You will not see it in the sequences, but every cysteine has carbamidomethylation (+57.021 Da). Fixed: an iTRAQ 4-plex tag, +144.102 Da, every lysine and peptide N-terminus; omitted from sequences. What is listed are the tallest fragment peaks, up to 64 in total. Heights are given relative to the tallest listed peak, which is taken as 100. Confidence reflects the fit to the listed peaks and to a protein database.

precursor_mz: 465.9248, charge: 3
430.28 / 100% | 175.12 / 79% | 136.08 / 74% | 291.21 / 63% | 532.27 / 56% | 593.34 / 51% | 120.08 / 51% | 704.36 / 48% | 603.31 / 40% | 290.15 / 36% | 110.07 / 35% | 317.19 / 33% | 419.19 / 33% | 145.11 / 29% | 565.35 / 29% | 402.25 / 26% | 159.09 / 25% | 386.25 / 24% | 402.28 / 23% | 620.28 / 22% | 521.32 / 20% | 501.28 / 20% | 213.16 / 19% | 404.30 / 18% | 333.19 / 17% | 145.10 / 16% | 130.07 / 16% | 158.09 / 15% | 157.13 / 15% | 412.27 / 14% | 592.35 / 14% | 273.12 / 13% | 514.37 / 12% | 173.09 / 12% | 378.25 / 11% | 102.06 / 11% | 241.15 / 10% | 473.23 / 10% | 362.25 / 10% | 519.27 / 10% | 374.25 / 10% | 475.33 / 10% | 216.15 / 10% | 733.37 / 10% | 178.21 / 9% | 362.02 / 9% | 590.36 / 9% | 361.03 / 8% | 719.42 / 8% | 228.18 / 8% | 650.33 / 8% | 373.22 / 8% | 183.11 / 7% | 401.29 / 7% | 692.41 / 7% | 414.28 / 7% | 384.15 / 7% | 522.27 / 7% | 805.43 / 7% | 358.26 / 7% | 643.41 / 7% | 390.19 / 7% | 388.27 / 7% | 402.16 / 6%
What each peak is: y1 at 175.12, y2 at 290.15, y3 at 419.19, y4 at 532.27, y5 at 603.31, y6 at 704.36, b1 at 216.15, b2 at 317.19, b3 at 430.28, b4 at 593.34, b5 at 692.41, y1-NH3 at 158.09, y2-NH3 at 273.12, y3-NH3 at 402.16, b3-H2O at 412.27, a3 at 402.28, a4 at 565.35, int TA-CO at 145.10, int TA at 173.09, imm. E at 102.06, imm. Y at 136.08, whole tag at 145.11
Candidates:
#1 ATLYVTAIEDR 0.99
Bond coverage: 10 of 10
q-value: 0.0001
Source protein: Protein arginine N-methyltransferase 1 (Prmt1, Q9JIF0)
Species: Mus musculus

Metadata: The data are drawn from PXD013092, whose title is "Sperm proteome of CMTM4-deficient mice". The sample originates from Mus musculus. Sample details: material: sperm; itraq mix: Cmtm4 knockout and wild type. The digesting enzyme was trypsin. Acquisition was done on Q Exactive.